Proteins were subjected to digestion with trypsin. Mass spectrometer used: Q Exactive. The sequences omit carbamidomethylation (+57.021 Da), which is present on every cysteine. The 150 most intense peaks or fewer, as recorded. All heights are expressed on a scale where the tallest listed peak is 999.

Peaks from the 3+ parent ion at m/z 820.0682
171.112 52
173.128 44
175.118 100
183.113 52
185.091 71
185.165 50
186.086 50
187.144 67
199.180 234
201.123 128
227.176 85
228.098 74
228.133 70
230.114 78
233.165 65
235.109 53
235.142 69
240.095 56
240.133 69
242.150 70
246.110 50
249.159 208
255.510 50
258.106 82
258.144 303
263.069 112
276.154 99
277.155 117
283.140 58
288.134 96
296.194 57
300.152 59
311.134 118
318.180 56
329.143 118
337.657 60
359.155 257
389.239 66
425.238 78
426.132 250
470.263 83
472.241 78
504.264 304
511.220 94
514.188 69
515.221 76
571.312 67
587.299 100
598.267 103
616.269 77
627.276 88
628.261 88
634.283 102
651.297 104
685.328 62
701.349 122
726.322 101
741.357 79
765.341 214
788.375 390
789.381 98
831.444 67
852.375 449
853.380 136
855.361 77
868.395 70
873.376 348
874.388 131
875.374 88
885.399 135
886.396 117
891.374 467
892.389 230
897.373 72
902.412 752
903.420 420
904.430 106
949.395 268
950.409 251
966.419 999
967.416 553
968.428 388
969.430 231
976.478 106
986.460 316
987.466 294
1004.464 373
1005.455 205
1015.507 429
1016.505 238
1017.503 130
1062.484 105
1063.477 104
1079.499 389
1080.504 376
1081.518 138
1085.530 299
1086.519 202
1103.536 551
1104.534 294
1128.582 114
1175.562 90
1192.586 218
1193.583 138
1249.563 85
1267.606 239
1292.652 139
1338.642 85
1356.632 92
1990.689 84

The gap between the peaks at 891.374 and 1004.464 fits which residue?
Here the gap is 113.090, a match for leucine or isoleucine (L/I) with its residue mass of 113.084.

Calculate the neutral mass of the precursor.
The expression (m/z − 1.00728) × 3 evaluates to 2457.183 Da.

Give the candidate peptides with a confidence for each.
SGTTWTQEIVYLINSNM(+15.99)DIEK, high

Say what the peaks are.
276.154 is y2+, 389.239 is y3+, 504.264 is y4+, 651.297 is y5+, 765.341 is y6+, 852.375 is y7+, 966.419 is y8+, 1079.499 is y9+, 1192.586 is y10+, 246.110 is b3+, 634.283 is b6+, 891.374 is b8+, 1004.464 is b9+, 1103.536 is b10+, 258.144 is y2-H2O+, 587.299 is y5-CH4SO+, 701.349 is y6-CH4SO+, 788.375 is y7-CH4SO+, 949.395 is y8-NH3+, 1015.507 is y9-CH4SO+, 1062.484 is y9-NH3+, 1128.582 is y10-CH4SO+, 1175.562 is y10-NH3+, 228.098 is b3-H2O+, 329.143 is b4-H2O+, 515.221 is b5-H2O+, 616.269 is b6-H2O+, 873.376 is b8-H2O+, 986.460 is b9-H2O+, 1085.530 is b10-H2O+, 1086.519 is b10-NH3+, 1249.563 is b11-NH3+, 199.180 is internal LI-CO, 227.176 is internal LI, 228.133 is internal IN, 230.114 is internal TQ, 249.159 is internal YL-CO, 258.106 is internal QE, 263.069 is internal M(+15.99)D, 277.155 is internal YL, 288.134 is internal TW, 359.155 is internal TQE, 470.263 is internal QEIV, 472.241 is internal TQEI, 789.381 is y7-CH4SO+ isotope, 853.380 is y7+ isotope, 967.416 is y8+ isotope, 968.428 is y8+ 2nd isotope, 969.430 is y8+ 3rd isotope, 987.466 is b9-H2O+ isotope, 1016.505 is y9-CH4SO+ isotope, 1017.503 is y9-CH4SO+ 2nd isotope, 1080.504 is y9+ isotope, 1104.534 is b10+ isotope, 1193.583 is y10+ isotope

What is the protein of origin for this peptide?
Sulfotransferase domain-containing protein (MEDL_15578, A0A8S3R715), residues 167 to 187.

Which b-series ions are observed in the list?
b3, b6, b8, b9 and b10.